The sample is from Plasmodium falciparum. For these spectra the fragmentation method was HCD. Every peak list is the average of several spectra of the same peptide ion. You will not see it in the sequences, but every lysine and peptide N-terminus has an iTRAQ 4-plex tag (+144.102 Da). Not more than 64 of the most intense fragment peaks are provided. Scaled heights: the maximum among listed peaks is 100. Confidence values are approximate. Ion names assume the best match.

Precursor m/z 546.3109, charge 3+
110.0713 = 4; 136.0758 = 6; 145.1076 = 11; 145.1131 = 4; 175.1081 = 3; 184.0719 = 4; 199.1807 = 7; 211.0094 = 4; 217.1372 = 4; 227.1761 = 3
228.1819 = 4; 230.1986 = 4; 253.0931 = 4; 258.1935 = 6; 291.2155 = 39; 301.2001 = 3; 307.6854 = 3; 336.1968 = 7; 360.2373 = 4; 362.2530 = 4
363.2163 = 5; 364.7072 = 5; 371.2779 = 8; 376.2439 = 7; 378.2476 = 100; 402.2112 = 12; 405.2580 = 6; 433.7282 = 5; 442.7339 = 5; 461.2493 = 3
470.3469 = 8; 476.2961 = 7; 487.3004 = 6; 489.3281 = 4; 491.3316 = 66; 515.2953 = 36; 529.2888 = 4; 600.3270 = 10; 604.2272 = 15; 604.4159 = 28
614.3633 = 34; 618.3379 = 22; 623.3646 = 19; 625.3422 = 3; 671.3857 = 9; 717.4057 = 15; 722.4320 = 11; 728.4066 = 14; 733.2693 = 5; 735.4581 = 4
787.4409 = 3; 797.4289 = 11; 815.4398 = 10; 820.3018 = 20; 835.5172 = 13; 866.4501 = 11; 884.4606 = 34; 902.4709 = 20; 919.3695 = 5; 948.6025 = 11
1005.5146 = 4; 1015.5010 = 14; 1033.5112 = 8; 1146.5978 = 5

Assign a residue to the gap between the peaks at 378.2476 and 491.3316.
Here the gap is 113.0840, a match for leucine or isoleucine (L/I) with its residue mass of 113.0841.

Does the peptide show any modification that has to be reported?
None to report.

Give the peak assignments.
145.11 [tag ion], 199.18 [internal LI-CO], 227.18 [internal LI], 291.22 [y1], 360.24 [y2-H2O], 378.25 [y2], 402.21 [b2], 487.30 [a3], 491.33 [y3], 515.30 [b3], 604.42 [y4], 614.36 [b4], 671.39 [b5], 728.41 [b6], 735.46 [y5], 787.44 [a7], 797.43 [b7-H2O], 815.44 [b7], 884.46 [b8-H2O], 902.47 [b8], 1005.51 [a9], 1015.50 [b9-H2O], 1033.51 [b9], 1146.60 [b10]

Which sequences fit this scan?
EQLVGGSSMLISK
How sure: 99%
Alternative assignments: none